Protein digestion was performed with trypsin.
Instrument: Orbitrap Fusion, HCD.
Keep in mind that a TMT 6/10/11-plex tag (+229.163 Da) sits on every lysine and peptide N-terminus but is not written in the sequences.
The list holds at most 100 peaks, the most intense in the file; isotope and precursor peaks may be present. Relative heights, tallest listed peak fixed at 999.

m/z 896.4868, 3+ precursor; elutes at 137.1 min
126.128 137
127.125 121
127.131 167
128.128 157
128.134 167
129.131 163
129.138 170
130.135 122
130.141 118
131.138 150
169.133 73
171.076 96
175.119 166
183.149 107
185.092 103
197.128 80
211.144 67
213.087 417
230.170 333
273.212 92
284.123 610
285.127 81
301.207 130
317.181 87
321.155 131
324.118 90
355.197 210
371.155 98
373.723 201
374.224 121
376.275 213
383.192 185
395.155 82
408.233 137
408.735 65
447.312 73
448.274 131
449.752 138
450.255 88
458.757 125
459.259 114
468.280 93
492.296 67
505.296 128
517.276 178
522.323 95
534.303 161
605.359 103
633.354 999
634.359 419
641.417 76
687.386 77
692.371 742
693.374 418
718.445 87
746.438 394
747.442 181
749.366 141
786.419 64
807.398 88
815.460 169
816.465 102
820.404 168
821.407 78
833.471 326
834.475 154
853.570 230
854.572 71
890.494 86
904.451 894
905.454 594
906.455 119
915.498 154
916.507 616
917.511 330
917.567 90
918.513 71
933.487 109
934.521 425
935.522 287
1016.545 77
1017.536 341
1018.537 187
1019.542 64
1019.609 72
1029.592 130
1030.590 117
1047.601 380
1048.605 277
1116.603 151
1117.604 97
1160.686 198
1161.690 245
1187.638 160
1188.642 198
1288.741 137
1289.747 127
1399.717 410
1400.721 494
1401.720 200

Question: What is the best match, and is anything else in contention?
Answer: AFGQLSTLLQPDAVLPDASPVYR
Posterior probability: 0.90

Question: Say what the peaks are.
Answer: 126.128 is reporter ion, 127.125 is reporter ion, 127.131 is reporter ion, 128.128 is reporter ion, 128.134 is reporter ion, 129.131 is reporter ion, 129.138 is reporter ion, 130.135 is reporter ion, 130.141 is reporter ion, 131.138 is reporter ion, 169.133 is internal PV-CO, 175.119 is y1, 183.149 is internal LP-CO, 185.092 is internal SP, 197.128 is internal PV, 211.144 is internal LP, 213.087 is internal PD, 230.170 is intact tag, 273.212 is a1, 284.123 is internal PDA, 285.127 is internal PDA M+1, 301.207 is b1, 321.155 is y2-NH3, 355.197 is internal ASPV, 371.155 is internal PDAS, 383.192 is internal PDAV, 448.274 is b2, 505.296 is b3, 517.276 is y4-NH3, 534.303 is y4, 605.359 is a4, 633.354 is b4, 634.359 is b4 M+1, 692.371 is y6, 693.374 is y6 M+1, 718.445 is a5, 746.438 is b5, 747.442 is b5 M+1, 807.398 is y7, 815.460 is b6-H2O, 816.465 is b6-H2O M+1, 833.471 is b6, 834.475 is b6 M+1, 890.494 is prec-H2O(3+), 904.451 is y8, 905.454 is y8 M+1, 906.455 is y8 M+2, 916.507 is b7-H2O, 917.511 is b7-H2O M+1, 918.513 is b7-H2O M+2, 934.521 is b7, 935.522 is b7 M+1, 1017.536 is y9, 1018.537 is y9 M+1, 1019.542 is y9 M+2, 1019.609 is a8, 1029.592 is b8-H2O, 1030.590 is b8-H2O M+1, 1047.601 is b8, 1048.605 is b8 M+1, 1116.603 is y10, 1117.604 is y10 M+1, 1160.686 is b9, 1161.690 is b9 M+1, 1187.638 is y11, 1188.642 is y11 M+1, 1288.741 is b10, 1289.747 is b10 M+1, 1399.717 is y13, 1400.721 is y13 M+1, 1401.720 is y13 M+2

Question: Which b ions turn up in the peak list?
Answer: b1, b2, b3, b4, b5, b6, b7, b8, b9 and b10.